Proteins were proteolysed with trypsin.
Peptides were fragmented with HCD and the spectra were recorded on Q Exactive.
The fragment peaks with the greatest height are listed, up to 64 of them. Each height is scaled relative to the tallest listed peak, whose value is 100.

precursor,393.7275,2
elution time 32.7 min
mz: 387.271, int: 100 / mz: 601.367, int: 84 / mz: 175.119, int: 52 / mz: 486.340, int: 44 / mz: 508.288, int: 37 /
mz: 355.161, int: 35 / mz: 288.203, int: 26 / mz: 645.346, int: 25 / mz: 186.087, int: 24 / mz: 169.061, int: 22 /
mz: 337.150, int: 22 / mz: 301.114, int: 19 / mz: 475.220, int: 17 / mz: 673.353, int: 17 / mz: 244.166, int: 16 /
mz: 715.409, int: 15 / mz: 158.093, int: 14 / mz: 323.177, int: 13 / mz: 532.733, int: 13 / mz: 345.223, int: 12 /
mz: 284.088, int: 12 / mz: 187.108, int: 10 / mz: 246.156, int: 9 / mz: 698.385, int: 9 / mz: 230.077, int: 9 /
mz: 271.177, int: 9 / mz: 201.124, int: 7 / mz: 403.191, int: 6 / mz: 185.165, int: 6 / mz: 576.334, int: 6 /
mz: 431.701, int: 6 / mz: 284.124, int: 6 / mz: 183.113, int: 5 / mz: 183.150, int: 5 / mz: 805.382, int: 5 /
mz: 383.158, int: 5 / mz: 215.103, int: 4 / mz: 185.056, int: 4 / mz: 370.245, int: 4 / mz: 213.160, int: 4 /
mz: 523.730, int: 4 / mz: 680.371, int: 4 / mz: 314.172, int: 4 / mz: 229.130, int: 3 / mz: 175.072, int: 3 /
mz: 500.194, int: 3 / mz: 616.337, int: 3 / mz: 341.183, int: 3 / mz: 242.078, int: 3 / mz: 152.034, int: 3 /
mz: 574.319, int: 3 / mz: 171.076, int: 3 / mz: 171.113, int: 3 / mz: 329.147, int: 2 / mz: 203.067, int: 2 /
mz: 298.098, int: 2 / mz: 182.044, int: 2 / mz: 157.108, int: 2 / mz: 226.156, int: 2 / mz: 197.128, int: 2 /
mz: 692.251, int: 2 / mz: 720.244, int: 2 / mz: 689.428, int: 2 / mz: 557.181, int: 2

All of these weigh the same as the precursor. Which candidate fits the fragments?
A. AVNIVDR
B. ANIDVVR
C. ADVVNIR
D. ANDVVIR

Answer: D
Matching the b and y ions to the spectrum gives 4 for A, 4 for B, 3 for C and 8 for D.

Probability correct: 99%
Fragment matches:
175.119 → y1
288.203 → y2
387.271 → y3
486.340 → y4
601.367 → y5
715.409 → y6
186.087 → b2
301.114 → b3
157.108 → y1-18
271.177 → y2-17
370.245 → y3-17
698.385 → y6-17
169.061 → b2-17
284.088 → b3-17
383.158 → b4-17
158.093 → a2
185.165 → int VI-28
187.108 → int DV-28
213.160 → int VI
215.103 → int DV
230.077 → int ND
314.172 → int DVV
329.147 → int NDV